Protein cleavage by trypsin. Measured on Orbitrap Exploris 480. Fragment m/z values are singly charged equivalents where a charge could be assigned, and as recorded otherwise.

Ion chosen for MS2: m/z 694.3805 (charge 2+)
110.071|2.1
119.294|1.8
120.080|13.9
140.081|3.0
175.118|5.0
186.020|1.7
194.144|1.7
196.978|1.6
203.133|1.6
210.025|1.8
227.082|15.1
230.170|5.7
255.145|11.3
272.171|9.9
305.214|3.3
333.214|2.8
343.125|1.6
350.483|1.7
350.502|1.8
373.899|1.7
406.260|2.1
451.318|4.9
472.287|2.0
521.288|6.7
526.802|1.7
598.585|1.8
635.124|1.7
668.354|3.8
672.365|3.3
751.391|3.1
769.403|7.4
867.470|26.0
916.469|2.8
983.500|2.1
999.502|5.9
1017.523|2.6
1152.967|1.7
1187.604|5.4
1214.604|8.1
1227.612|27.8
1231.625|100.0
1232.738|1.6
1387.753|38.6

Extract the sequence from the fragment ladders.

Precursor at m/z 694.3805 and 2+, hence neutral mass 1386.746 Da.

y ladder, starting at 19.018 for water plus a proton, read from the C-terminus:
y1 175.118: +156.100 = R
y2 272.171: +97.053 = P
y4 472.287: +200.116 = a mass that would fit L/I + S, or T + V
y 867.470: +395.183 = residues left unassigned
Taking the last y ion from MH+ leaves 520.28 = a mass that would fit D + T, or E + S, after taking off the terminal +304.21

b ladder from the N-terminus, baseline proton = 1.007:
b1 406.260: +405.253 = T with the terminal +304.21
b2 521.288: +115.028 = D
b3 668.354: +147.066 = F
b4 769.403: +101.049 = T
b5 916.469: +147.066 = F
b6 1017.523: +101.054 = T
Delta mass, final b ion to full peptide (MH+ minus water): 352.22 = residues left unassigned

Between the cleavages of b 1017.523 and y 272.171, by the precursor mass: 99.07 = V

matched_peptide = (tmtpro)-TDFTFTVPR; calculated_mass = 1386.747 Da.

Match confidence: 99%
Marked peaks:
immonium F 120.080
y1 175.118
y2-NH3 255.145
y2 272.171
tag ion 305.214
b1 406.260
y4 472.287
b2 521.288
b3 668.354
b4-H2O 751.391
b4 769.403
y7 867.470
b5 916.469
b6-H2O 999.502
b6 1017.523
parent 1387.753